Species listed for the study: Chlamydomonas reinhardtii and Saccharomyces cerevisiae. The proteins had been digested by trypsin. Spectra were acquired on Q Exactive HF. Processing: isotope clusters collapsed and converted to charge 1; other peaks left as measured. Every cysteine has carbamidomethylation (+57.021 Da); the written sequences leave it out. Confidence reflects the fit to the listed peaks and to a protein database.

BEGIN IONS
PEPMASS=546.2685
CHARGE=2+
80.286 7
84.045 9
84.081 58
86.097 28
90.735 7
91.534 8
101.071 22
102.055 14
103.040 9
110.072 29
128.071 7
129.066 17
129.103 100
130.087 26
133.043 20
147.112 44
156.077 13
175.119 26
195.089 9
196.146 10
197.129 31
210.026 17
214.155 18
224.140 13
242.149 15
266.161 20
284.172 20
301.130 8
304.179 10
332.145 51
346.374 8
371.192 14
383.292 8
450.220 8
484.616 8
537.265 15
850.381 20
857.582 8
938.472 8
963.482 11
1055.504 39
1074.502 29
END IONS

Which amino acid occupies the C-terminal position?
That is lysine (K).

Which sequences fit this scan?
QLCDKYHK (confidence 95%)

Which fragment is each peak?
| m/z | ion |
|---|---|
| 84.045 | Imm-Q-NH3 |
| 84.081 | Imm-K-NH3 |
| 86.097 | Imm-L/I |
| 101.071 | a1 |
| 110.072 | Imm-H |
| 129.103 | y1-H2O |
| 130.087 | y1-NH3 |
| 133.043 | Imm-C(cam) |
| 147.112 | y1 |
| 214.155 | a2 |
| 224.140 | b2-H2O |
| 242.149 | b2 |
| 266.161 | y2-H2O |
| 284.172 | y2 |
| 537.265 | prec-H2O++ |
| 850.381 | y6 |
| 963.482 | y7 |

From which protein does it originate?
Methionine--tRNA ligase, cytoplasmic (MES1, P00958, Saccharomyces cerevisiae), residues 263 to 270.